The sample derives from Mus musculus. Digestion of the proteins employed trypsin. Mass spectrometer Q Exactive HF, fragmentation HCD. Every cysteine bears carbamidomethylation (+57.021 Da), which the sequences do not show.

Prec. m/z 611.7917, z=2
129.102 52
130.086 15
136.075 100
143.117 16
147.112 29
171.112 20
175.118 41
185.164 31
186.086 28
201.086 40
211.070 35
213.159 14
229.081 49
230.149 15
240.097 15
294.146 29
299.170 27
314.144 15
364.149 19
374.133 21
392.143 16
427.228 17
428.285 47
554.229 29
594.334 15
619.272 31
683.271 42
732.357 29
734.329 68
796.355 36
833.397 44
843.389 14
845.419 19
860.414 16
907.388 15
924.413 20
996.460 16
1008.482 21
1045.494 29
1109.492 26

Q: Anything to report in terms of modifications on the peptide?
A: Yes. Modification(s): oxidation on M9.

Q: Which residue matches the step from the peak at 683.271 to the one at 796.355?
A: The residue mass of leucine or isoleucine (L/I) is 113.084, which matches the gap of 113.084.

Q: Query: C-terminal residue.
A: K = lysine.

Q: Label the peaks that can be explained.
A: 147.112 is y1 +K, 294.146 is y2 +M(ox), 554.229 is y4 +ME, 683.271 is y5 +E, 796.355 is y6 +I, 924.413 is y7 +Q, 1109.492 is y9 +GQ, 171.112 is b2 +IG, 299.170 is b3 +Q, 427.228 is b4 +Q, 129.102 is y1-H2O, 130.086 is y1-NH3, 230.149 is y2-CH4SO, 619.272 is y5-CH4SO, 732.357 is y6-CH4SO, 860.414 is y7-CH4SO, 907.388 is y7-NH3, 1045.494 is y9-CH4SO, 143.117 is a2, 314.144 is int(GQQ)

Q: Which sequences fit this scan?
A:
1) IGQQIEMEM(ox)K (confidence 95%)

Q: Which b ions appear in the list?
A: b2, b3 and b4.

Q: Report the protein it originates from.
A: Titin (Ttn, A2ASS6), residues 3450 to 3459.

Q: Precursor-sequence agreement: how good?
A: The m/z should be 611.7939 in theory, so the error is -3.7 ppm.